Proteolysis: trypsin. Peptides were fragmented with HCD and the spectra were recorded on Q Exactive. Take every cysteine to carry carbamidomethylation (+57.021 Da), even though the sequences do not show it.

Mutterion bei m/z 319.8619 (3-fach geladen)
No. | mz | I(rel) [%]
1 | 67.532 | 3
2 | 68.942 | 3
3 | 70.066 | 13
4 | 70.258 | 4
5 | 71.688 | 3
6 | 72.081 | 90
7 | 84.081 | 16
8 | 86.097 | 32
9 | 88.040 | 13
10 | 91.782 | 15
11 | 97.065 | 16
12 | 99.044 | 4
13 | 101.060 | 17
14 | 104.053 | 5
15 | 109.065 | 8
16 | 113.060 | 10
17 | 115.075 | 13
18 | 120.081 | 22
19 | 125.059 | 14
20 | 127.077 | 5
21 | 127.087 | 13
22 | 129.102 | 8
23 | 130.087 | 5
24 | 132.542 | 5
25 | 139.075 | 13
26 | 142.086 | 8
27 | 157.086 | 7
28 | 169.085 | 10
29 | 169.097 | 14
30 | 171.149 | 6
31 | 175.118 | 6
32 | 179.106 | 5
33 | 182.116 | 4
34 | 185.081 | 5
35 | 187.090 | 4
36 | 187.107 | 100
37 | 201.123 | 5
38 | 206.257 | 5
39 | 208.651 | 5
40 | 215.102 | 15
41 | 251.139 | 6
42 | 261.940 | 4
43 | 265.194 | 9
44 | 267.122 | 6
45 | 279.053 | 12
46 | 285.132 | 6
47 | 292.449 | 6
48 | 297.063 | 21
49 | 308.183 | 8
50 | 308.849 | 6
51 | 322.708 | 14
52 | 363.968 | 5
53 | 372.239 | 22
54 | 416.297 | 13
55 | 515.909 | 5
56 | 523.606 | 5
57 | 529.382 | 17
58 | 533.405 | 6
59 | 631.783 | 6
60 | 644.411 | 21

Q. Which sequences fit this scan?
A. DVVDLIRK
Probability correct: 95%
Also possible: n/a

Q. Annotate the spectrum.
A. 72.081 is Imm-V, 84.081 is Imm-K-NH3, 86.097 is Imm-L/I, 88.040 is a1, 129.102 is y1-H2O, 130.087 is y1-NH3, 187.107 is a2, 208.651 is y3^2+, 215.102 is b2, 265.194 is y4^2+, 322.708 is y5^2+, 372.239 is y6^2+, 416.297 is y3, 529.382 is y4, 644.411 is y5

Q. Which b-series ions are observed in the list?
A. b2.